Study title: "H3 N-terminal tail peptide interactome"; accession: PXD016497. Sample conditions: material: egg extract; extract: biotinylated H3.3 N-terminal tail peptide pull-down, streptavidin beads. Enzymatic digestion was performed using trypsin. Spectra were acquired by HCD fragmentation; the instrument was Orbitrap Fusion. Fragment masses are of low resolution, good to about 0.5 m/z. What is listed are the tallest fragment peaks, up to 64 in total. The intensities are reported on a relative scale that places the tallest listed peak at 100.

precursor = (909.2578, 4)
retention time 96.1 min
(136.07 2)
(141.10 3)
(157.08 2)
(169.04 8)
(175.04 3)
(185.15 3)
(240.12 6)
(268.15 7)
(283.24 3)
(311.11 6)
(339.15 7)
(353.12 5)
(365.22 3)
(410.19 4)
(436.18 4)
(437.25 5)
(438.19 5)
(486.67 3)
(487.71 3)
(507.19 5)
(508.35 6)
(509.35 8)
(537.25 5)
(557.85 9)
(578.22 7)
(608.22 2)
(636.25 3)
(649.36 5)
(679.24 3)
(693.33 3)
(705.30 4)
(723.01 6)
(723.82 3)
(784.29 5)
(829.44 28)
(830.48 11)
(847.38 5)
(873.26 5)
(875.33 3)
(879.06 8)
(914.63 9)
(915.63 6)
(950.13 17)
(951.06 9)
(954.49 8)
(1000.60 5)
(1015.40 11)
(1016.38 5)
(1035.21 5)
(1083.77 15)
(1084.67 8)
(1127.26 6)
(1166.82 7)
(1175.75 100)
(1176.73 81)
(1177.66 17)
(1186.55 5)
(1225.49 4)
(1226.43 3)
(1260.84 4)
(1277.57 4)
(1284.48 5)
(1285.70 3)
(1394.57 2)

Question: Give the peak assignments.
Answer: 175.04 is y1 | 240.12 is b3 | 311.11 is b4 | 507.19 is b6 | 557.85 is b13²⁺ | 578.22 is b7 | 649.36 is b8 | 829.44 is y15²⁺ or b10-H2O | 847.38 is b10 | 879.06 is y16²⁺ | 914.63 is y17²⁺ | 950.13 is y18²⁺ | 954.49 is y8 | 1015.40 is b12 | 1016.38 is b12 M+1 | 1035.21 is y20²⁺ | 1083.77 is y21²⁺ | 1127.26 is y22²⁺ | 1175.75 is y23²⁺ | 1260.84 is y25²⁺

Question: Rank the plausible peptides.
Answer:
#1 AAPAPVAAPTPAVAVPSPAVAAVPSGVFTDVPISNIRR - 0.99